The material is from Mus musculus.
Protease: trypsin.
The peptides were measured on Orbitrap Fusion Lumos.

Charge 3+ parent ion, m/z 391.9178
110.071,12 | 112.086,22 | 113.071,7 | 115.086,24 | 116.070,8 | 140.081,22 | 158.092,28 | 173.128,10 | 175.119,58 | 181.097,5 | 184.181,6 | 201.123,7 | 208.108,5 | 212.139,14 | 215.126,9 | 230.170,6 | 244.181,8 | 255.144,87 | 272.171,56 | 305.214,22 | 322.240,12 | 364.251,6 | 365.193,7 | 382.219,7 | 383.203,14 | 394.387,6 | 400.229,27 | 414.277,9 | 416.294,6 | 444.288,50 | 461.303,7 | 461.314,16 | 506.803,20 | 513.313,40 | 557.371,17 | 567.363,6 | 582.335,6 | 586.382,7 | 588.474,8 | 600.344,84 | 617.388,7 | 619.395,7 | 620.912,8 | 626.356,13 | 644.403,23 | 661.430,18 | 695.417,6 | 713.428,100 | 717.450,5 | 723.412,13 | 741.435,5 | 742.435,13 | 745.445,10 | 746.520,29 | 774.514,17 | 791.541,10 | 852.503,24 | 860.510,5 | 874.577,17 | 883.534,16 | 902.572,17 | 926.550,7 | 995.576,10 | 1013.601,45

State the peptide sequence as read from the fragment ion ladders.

Precursor m/z 391.9178 at 3+ works out to 1172.732 Da neutral mass.

y ladder as read from the C-terminus, with water plus a proton (19.018) as the base:
y1 175.119: +156.101 = R
y2 272.171: +97.052 = P
y3 400.229: +128.058 = Q
y4 513.313: +113.084 = L/I
y5 600.344: +87.031 = S
y6 713.428: +113.084 = L/I
Gap between the last y ion and the whole peptide (MH+): 460.31 = R with the terminal +304.21

b series, reading in from the N-terminus, initial value a proton (1.007):
b1 461.314: +460.307 = R with the terminal +304.21
b3 661.430: +200.116 = a gap (could be L/I + S, or T + V, in either order)
b4 774.514: +113.084 = L/I
b5 902.572: +128.058 = Q
Spacing between the final b ion and MH+ minus water: 253.16 = a gap (could be P + R, in either order)

The sequence assigned to this spectrum is [+304.2071]-RLSLQPR, and its computed mass is 1172.731 Da. Caveat: nothing in these steps tells L from I.

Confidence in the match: high, 99%
Labelled peaks:
immonium R-17 112.086
y(1)-17 158.092
int. LS-28 173.128
y(1) 175.119
int. LS 201.123
y(2)-17 255.144
y(2) 272.171
cleaved tag 305.214
y(3)-18 382.219
y(3)-17 383.203
y(3) 400.229
b(1) 461.314
y(4) 513.313
b(2)-17 557.371
y(5)-18 582.335
y(5) 600.344
b(3)-17 644.403
b(3) 661.430
y(6)-18 695.417
y(6) 713.428
a(4) 746.520
b(4) 774.514
a(5) 874.577
b(5) 902.572